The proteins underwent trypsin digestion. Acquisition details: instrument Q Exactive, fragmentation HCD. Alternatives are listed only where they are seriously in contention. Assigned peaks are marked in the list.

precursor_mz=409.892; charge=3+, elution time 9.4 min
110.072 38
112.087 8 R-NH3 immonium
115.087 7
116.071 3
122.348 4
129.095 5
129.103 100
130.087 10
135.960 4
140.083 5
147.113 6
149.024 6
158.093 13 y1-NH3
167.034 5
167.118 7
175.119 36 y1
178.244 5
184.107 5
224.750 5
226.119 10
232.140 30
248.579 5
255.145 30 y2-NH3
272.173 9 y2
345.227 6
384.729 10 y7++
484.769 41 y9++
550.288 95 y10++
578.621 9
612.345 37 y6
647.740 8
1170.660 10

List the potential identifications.
  KMAERPTAAPR (99%)